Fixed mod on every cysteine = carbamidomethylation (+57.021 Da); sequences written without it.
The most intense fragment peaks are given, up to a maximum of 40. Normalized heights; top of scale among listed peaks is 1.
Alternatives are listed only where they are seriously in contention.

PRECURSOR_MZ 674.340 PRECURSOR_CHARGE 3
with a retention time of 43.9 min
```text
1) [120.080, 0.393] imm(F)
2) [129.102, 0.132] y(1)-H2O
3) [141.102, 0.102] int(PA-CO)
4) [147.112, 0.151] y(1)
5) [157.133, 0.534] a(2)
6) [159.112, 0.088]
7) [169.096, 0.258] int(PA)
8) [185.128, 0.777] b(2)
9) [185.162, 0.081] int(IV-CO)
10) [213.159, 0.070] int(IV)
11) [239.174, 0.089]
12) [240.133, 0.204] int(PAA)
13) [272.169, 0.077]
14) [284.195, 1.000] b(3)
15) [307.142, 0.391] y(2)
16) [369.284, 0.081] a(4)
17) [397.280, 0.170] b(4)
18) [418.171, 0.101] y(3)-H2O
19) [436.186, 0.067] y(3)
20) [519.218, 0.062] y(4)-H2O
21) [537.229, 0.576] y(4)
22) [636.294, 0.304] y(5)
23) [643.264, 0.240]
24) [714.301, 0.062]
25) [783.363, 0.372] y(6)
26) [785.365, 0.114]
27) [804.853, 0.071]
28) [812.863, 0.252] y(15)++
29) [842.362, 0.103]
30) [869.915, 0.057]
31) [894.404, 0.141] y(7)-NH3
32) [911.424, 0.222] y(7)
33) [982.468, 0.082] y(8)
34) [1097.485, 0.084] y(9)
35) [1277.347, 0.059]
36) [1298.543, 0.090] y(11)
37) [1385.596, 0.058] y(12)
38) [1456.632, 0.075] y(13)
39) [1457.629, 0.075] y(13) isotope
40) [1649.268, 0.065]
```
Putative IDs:
* AIVLPAASSNDAQFVTECK	99%
Cleavages seen: 15 of 18; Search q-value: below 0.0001

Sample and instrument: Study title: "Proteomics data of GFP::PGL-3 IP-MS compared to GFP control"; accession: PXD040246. The sample material stems from Caenorhabditis elegans. Sample conditions: material: embryos; treatment: heat stress (26 °C); extract: GFP-Trap immunoprecipitation. Protease: trypsin. Instrument and fragmentation method: Orbitrap Exploris 480, HCD.